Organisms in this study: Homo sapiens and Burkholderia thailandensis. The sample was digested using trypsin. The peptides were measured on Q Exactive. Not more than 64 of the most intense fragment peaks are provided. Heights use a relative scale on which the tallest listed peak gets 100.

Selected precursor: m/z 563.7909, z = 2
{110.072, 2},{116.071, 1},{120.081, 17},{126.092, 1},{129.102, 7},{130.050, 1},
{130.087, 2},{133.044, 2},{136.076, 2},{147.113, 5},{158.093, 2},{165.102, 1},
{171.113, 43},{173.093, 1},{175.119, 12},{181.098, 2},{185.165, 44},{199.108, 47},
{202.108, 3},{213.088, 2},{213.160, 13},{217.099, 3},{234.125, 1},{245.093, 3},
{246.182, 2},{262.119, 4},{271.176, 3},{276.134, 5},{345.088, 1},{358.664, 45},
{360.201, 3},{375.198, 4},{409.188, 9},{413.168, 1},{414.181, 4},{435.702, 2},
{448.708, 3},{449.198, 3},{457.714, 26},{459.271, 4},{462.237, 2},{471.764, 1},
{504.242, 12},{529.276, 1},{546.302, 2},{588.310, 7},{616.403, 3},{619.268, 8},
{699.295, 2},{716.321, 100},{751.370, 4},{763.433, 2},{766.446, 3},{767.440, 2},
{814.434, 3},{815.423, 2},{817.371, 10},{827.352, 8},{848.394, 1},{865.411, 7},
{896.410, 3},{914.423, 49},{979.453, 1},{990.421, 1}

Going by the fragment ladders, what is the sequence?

Precursor at m/z 563.7909 and 2+, hence neutral mass 1125.567 Da.

In the y series, reading runs from the C-terminus and begins at water plus a proton (19.018):
y1 175.119: +156.101 = R
y3 375.198: +200.079 = a gap consistent with A + E
y4 504.242: +129.044 = E
y5 619.268: +115.026 = D
y6 716.321: +97.053 = P
y7 817.371: +101.050 = T
y8 914.423: +97.052 = P
Last y ion to MH+: 212.15 = a gap consistent with L/I + V

What the steps support is {212.15}PTPDE{200.079}R; they leave the rest open.

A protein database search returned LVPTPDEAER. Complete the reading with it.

The gap of 212.15 is LV, calculated 212.152.
The gap of 200.079 is AE, calculated 200.080.
Calculated mass 1125.567 Da; observed 1125.567 Da.

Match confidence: secure, 99%
Peak identities: 158.093 is y1-NH3; 171.113 is internal PT-CO; 175.119 is y1; 181.098 is internal PT-H2O; 185.165 is a2; 199.108 is internal PT; 213.088 is internal PD; 213.160 is b2; 358.664 is y6 2+; 375.198 is y3; 409.188 is y7 2+; 413.168 is internal PDEA; 448.708 is y8-H2O 2+; 449.198 is y8-NH3 2+; 457.714 is y8 2+; 504.242 is y4; 619.268 is y5; 699.295 is y6-NH3; 716.321 is y6; 817.371 is y7; 896.410 is y8-H2O; 914.423 is y8